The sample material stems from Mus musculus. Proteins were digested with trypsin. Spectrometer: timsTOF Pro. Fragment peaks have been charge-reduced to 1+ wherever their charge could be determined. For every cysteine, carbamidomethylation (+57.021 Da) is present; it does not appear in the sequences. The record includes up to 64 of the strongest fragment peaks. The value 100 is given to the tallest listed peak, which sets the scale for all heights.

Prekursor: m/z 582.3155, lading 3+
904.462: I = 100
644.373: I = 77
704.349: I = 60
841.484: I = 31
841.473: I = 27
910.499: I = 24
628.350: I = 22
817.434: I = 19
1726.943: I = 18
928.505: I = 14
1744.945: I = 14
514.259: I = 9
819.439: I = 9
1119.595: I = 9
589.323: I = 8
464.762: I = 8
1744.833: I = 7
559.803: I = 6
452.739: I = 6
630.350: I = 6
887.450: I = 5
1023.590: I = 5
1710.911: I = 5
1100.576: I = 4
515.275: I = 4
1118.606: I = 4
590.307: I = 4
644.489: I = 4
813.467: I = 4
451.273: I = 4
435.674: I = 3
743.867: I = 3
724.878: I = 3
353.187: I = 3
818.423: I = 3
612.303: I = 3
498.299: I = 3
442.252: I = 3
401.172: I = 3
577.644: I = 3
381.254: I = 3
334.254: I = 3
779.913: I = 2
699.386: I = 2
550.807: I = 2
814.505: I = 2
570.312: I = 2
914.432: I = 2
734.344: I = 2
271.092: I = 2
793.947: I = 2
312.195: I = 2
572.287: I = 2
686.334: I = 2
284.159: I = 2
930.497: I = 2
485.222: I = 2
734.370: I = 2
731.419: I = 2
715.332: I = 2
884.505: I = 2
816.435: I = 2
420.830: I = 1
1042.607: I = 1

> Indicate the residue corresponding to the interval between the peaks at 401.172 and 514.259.
The observed gap, 113.087, agrees with the residue mass of leucine or isoleucine (L/I), 113.084.

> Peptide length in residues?
It contains 14 residues.

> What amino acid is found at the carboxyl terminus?
K (lysine).

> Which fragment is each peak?
y5 at 589.323, y6 +D at 704.349, y7 +L at 817.434, y8 +S at 904.462, y8++ at 452.739, y9 +K[+86.0368] at 1118.606, y9++ at 559.803, b3 +RDE at 401.172, b4 +I at 514.259, b6 +LK[+86.0368] at 841.473, b7 +S at 928.505, b7++ at 464.762, y5-NH3 at 572.287, y6-H2O at 686.334, y8-NH3 at 887.450, y9-H2O at 1100.576, b7-H2O at 910.499, b8-H2O at 1023.590, b9-NH3++ at 570.312, b12-H2O++ at 734.370, prec at 1744.945

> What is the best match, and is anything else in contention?
1. RDEILK[+86.0368]SLDEEAIK: 90%

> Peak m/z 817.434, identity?
The signal at m/z 817.434 is annotated y7: the last 7 residues (LDEEAIK), charge 1+.

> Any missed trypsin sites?
Count: 1. Location: after R1.